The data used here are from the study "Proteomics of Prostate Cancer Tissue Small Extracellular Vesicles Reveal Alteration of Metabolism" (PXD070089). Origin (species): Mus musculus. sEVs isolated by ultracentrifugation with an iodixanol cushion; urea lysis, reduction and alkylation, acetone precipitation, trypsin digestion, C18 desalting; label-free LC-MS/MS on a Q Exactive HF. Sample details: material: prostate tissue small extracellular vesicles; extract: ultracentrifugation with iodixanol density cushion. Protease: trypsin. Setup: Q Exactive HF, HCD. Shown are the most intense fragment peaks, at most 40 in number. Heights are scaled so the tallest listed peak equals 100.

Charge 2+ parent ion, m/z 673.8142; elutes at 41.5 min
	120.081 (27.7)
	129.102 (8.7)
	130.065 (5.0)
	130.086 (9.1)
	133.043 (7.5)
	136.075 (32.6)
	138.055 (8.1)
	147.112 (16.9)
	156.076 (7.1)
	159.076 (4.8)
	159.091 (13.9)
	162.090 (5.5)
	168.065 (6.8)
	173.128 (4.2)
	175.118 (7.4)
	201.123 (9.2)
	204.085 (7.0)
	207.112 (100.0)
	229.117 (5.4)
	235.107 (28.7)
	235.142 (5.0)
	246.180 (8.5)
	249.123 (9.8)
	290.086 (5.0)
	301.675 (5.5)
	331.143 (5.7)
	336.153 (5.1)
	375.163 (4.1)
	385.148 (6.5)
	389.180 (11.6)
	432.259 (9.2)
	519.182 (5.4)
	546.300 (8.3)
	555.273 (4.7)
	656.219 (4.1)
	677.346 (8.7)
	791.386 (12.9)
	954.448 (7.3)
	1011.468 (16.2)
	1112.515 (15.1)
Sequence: SFTGYNMNWVK - very high
Modifications: none
Monoisotopic mass: 1345.6125 Da
Precursor error: +1.0 ppm
Explained intensity: 73%
Backbone bonds with an ion: 9 of 10
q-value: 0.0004
Termini: one end was not made by the enzyme
Annotated peaks:
	120.081 (27.7) immonium F
	129.102 (8.7) y1-H2O
	130.065 (5.0) none
	130.086 (9.1) y1-NH3
	133.043 (7.5) none
	136.075 (32.6) immonium Y
	138.055 (8.1) none
	147.112 (16.9) y1
	156.076 (7.1) none
	159.076 (4.8) internal TG
	159.091 (13.9) immonium W
	162.090 (5.5) none
	168.065 (6.8) none
	173.128 (4.2) none
	175.118 (7.4) none
	201.123 (9.2) none
	204.085 (7.0) none
	207.112 (100.0) a2
	229.117 (5.4) none
	235.107 (28.7) b2
	235.142 (5.0) none
	246.180 (8.5) y2
	249.123 (9.8) internal FT
	290.086 (5.0) none
	301.675 (5.5) none
	331.143 (5.7) none
	336.153 (5.1) b3
	375.163 (4.1) b4-H2O
	385.148 (6.5) none
	389.180 (11.6) none
	432.259 (9.2) y3
	519.182 (5.4) none
	546.300 (8.3) y4
	555.273 (4.7) none
	656.219 (4.1) none
	677.346 (8.7) y5
	791.386 (12.9) y6
	954.448 (7.3) y7
	1011.468 (16.2) y8
	1112.515 (15.1) y9